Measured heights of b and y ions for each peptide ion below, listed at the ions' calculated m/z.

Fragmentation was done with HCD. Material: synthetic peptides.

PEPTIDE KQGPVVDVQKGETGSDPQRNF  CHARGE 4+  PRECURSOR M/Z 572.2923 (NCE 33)
166.09 6 [y1]
257.16 6 [b2]
280.13 2 [y2]
305.19 1 [b6^2+]
314.18 4 [b3]
331.17 100 [y5^2+]
362.70 3 [b7^2+]
388.69 4 [y6^2+]
411.24 4 [b4]
412.24 2 [b8^2+]
436.23 11 [y3]
510.30 29 [b5]
564.29 19 [y4]
568.82 2 [b11^2+]
609.37 10 [b6]
633.35 8 [b12^2+]
661.34 73 [y5]
668.32 2 [y12^2+]
669.68 2 [b19^3+]
683.87 3 [b13^2+]
707.69 3 [b20^3+]
712.38 4 [b14^2+]
724.40 16 [b7]
732.35 1 [y13^2+]
755.90 3 [b15^2+]
776.37 4 [y6]
813.41 19 [b16^2+]
823.47 5 [b8]
839.40 3 [y15^2+]
863.40 1 [y7]
951.53 5 [b9]

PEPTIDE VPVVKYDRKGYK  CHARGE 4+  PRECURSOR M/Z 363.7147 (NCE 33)
147.11 27 [y1]
197.13 83 [b2]
296.20 13 [b3]
310.18 12 [y2]
326.20 9 [y5^2+]
367.20 15 [y3]
383.71 9 [y6^2+]
386.22 7 [y9^3+]
419.24 16 [y10^3+]
451.59 23 [y11^3+]
465.25 59 [y7^2+]
495.29 13 [y4]
529.29 100 [y8^2+]
578.83 98 [y9^2+]
628.36 43 [y10^2+]
651.39 16 [y5]
766.42 27 [y6]
929.48 99 [y7]
1057.58 28 [y8]

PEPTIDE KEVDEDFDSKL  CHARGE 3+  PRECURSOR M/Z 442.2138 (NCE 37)
132.10 43 [y1]
258.14 30 [b2]
260.20 70 [y2]
305.17 9 [y5^2+]
347.23 91 [y3]
357.21 65 [b3]
462.26 100 [y4]
472.24 91 [b4]
601.28 35 [b5]
609.32 26 [y5]
716.31 87 [b6]
724.35 4 [y6]

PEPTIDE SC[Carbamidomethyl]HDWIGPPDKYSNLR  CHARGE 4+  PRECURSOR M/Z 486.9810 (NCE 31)
175.12 5 [y1]
250.58 1 [b4^2+]
288.20 1 [y2]
343.62 16 [b5^2+]
363.86 24 [y9^3+]
385.13 4 [b3]
390.72 7 [y6^2+]
402.25 3 [y3]
428.67 1 [b7^2+]
448.24 6 [y7^2+]
489.28 18 [y4]
496.76 81 [y8^2+]
500.16 34 [b4]
545.29 86 [y9^2+]
566.62 1 [y14^3+]
573.80 100 [y10^2+]
619.96 1 [y15^3+]
630.34 10 [y11^2+]
652.34 28 [y5]
686.24 45 [b5]
780.44 19 [y6]
799.32 5 [b6]
856.34 9 [b7]
895.46 14 [y7]
992.52 47 [y8]

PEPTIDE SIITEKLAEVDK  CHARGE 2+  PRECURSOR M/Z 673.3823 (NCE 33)
147.11 31 [y1]
201.12 100 [b2]
262.14 50 [y2]
314.21 21 [b3]
361.21 24 [y3]
401.74 4 [y7^2+]
415.26 13 [b4]
466.26 3 [y8^2+]
490.25 17 [y4]
516.78 44 [y9^2+]
544.30 5 [b5]
561.29 36 [y5]
573.32 85 [y10^2+]
629.87 6 [y11^2+]
674.37 44 [y6]
802.47 40 [y7]
856.51 8 [b8]
931.51 38 [y8]
985.56 8 [b9]
1032.56 96 [y9]
1084.62 4 [b10]
1145.64 54 [y10]
1199.65 5 [b11]

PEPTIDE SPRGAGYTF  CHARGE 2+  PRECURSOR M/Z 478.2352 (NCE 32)
166.09 100 [y1]
267.13 44 [y2]
341.19 5 [b3]
345.17 3 [b7^2+]
395.70 11 [b8^2+]
398.21 1 [b4]
526.27 29 [b6]
689.34 81 [b7]
790.38 31 [b8]

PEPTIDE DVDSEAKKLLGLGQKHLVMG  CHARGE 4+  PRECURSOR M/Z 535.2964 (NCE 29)
207.08 21 [y2]
215.10 17 [b2]
306.15 2 [y3]
330.13 3 [b3]
435.24 2 [y8^2+]
493.76 1 [b9^2+]
520.29 3 [y10^2+]
531.66 2 [y15^3+]
550.30 1 [b10^2+]
574.67 2 [y16^3+]
576.83 3 [y11^2+]
603.69 11 [y17^3+]
611.68 12 [b17^3+]
633.37 2 [y12^2+]
642.03 100 [y18^3+]
644.70 27 [b18^3+]
675.05 2 [y19^3+]
688.38 2 [b19^3+]
697.42 2 [y13^2+]
796.99 1 [y15^2+]
869.47 2 [y8]

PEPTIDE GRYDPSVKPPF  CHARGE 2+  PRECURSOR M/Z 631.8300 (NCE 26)
263.14 10 [y2]
360.19 100 [y3]
488.29 4 [y4]
492.22 27 [b4]
500.76 25 [b9^2+]
549.29 5 [b10^2+]
771.44 11 [y7]
775.37 10 [b7]
903.47 90 [b8]

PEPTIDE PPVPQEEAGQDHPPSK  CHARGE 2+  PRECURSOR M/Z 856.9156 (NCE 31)
195.11 9 [b2]
294.18 33 [b3]
331.20 12 [y3]
428.25 100 [y4]
565.31 26 [y5]
643.29 19 [b12^2+]
648.34 3 [b6]
691.82 6 [b13^2+]
710.33 29 [y13^2+]
759.86 3 [y14^2+]
777.38 2 [b7]
783.86 7 [b15^2+]
808.39 9 [y7]
848.41 25 [b8]
865.42 5 [y8]
936.45 6 [y9]
1065.50 2 [y10]
1148.52 35 [b11]
1194.54 3 [y11]
1285.58 49 [b12]
1419.65 27 [y13]
1518.72 2 [y14]

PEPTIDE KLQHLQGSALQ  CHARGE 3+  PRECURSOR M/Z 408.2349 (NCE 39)
147.08 100 [y1]
242.19 2 [b2]
254.16 7 [b4^2+]
260.16 2 [y2]
310.70 7 [b5^2+]
370.24 5 [b3]
374.73 10 [b6^2+]
403.24 16 [b7^2+]
446.75 12 [b8^2+]
482.27 3 [b9^2+]
507.30 28 [b4]
620.39 16 [b5]
748.45 5 [b6]
805.47 3 [b7]
892.50 3 [b8]
963.54 5 [b9]

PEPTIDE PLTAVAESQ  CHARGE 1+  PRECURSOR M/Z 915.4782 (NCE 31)
147.08 3 [y1]
211.14 22 [b2]
234.11 15 [y2]
312.19 44 [b3]
363.15 4 [y3]
383.23 100 [b4]
434.19 5 [y4]
482.30 44 [b5]
533.26 5 [y5]
553.33 27 [b6]
682.38 20 [b7]
705.34 3 [y7]
769.41 9 [b8]

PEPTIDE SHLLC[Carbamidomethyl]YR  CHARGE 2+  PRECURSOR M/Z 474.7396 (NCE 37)
175.12 18 [y1]
225.10 100 [b2]
338.18 25 [y2]
431.22 7 [y6^2+]
498.21 13 [y3]
611.30 57 [y4]
724.38 83 [y5]

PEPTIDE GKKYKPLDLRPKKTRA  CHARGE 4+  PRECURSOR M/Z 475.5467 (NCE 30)
186.12 23 [b2]
303.19 21 [b5^2+]
314.22 4 [b3]
323.88 6 [y8^3+]
347.20 1 [y3]
350.73 2 [y6^2+]
351.72 7 [b6^2+]
400.58 3 [b10^3+]
408.26 12 [b7^2+]
428.78 2 [y7^2+]
432.27 59 [y11^3+]
432.93 15 [b11^3+]
465.77 15 [b8^2+]
474.97 7 [y12^3+]
477.28 13 [b4]
485.32 96 [y8^2+]
529.32 9 [y13^3+]
542.83 51 [y9^2+]
572.02 100 [y14^3+]
599.37 29 [y10^2+]
600.37 9 [b10^2+]
605.38 10 [b5]
647.90 96 [y11^2+]
648.89 21 [b11^2+]
700.45 5 [y6]
711.95 13 [y12^2+]
712.94 4 [b12^2+]
793.48 10 [y13^2+]